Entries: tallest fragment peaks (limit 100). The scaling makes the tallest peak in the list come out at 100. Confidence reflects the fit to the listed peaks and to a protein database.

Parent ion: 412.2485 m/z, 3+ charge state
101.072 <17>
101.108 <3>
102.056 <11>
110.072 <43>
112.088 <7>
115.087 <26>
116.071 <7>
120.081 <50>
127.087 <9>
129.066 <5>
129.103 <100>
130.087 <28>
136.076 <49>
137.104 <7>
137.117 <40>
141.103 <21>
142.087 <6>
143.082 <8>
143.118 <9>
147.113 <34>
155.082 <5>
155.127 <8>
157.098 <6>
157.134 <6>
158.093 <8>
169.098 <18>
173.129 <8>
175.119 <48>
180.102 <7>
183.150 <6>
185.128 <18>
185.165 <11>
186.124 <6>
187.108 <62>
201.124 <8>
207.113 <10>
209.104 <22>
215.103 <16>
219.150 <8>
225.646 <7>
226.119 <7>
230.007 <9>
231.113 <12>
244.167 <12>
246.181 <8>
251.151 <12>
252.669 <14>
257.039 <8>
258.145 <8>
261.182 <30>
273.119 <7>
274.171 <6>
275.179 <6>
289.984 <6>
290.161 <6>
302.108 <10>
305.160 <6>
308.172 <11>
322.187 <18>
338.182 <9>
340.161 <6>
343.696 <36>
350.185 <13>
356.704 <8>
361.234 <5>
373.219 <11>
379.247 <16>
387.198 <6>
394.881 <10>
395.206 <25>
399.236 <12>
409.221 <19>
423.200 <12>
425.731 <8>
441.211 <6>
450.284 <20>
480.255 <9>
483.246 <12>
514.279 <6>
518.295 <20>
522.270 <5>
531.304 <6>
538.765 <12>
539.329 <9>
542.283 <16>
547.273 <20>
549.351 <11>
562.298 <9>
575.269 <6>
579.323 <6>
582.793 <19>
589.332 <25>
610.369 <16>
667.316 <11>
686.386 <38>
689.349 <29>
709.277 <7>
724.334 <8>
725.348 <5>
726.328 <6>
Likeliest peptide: KLHAVPAGNTVK (near certain)
Mods: none
Elemental formula: C55H95N17O15
Calculated mass: 1233.7194 Da
Bonds covered: 7 of 11
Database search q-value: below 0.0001
Observed mass: 1233.724 Da
Assigned peaks: 101.11 is a1, 110.07 is immonium H, 129.10 is y1-H2O, 130.09 is y1-NH3, 147.11 is y1, 225.65 is b4²⁺, 226.12 is internal-PAG, 246.18 is y2, 273.12 is internal-GNT, 275.18 is b5²⁺, 308.17 is internal-HAV, 322.19 is internal-LHA, 340.16 is internal-PAGN, 343.70 is y7²⁺, 361.23 is b3-H2O, 379.25 is b3, 441.21 is internal-PAGNT, 450.28 is b4, 518.30 is y5, 549.35 is b5, 589.33 is y6, 686.39 is y7

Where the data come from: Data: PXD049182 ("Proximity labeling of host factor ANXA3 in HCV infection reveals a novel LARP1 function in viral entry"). Experimental condition: organism: Homo sapiens; hepatitis C virus; strain: Huh7.5; material: cell lysate streptavidin pull-down; extract: biotinylated proteins, streptavidin enrichment, in-gel trypsin digest. Protein digestion was performed with trypsin. Instrument and fragmentation method: Q Exactive, HCD.